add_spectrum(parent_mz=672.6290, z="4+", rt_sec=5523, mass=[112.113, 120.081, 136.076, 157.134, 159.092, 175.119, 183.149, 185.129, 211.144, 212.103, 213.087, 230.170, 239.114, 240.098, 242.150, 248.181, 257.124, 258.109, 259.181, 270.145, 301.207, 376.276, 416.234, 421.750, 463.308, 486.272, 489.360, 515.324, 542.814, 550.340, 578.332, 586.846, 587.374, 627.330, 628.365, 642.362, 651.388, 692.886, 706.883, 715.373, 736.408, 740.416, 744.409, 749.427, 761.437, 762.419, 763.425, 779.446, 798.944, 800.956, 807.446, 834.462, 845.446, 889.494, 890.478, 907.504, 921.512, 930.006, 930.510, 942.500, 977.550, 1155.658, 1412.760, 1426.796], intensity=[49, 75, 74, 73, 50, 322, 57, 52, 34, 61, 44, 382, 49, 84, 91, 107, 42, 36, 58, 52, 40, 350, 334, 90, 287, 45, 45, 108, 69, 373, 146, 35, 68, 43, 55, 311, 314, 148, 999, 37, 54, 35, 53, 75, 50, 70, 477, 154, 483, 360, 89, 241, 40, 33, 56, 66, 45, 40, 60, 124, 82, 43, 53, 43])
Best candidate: [TMT6plex]-LDRIDELAQELAAIQQTSSK[TMT6plex] (firm)
Modifications: a TMT 6/10/11-plex tag on the N-terminus and a TMT 6/10/11-plex tag on K20
Chemical formula: C110[13C]8H201N29[15N]2O39
Precursor mass error: -1.4 ppm
Bond coverage: 15 of 19
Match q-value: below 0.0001
Taxon: Synechococcus elongatus
Observed mass: 2686.487 Da
Order not fixed by the main ion series: L1-D5
Labelled peaks:
- b10^2+, 706.883
- b12^2+, 798.944
- b11^2+, 763.425
- intact tag, 230.170
- y3, 550.340
- y1, 376.276
- y4, 651.388
- b9^2+, 642.362
- y2, 463.308
- b13^2+, 834.462
- y5, 779.446
- b8^2+, 578.332
- int IQ, 242.150
- b5^2+, 421.750
- int QE-H2O, 240.098
- int LA-CO, 157.134
- y5-NH3, 762.419
- b7^2+, 542.814
- y6, 907.504
- y6-NH3, 890.478
- b10, 1412.760
- int LA, 185.129
- y5-H2O, 761.437
- b6^2+, 486.272
- b8, 1155.658
- int QQ, 257.124
- int QE, 258.109
- y6-H2O, 889.494

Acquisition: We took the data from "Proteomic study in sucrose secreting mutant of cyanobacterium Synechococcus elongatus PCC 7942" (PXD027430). Sample from Synechococcus elongatus PCC 7942 = FACHB-805. Experimental condition: strain: PCC 7942. The peptides come from proteins digested with trypsin. Instrument for these spectra: Q Exactive HF.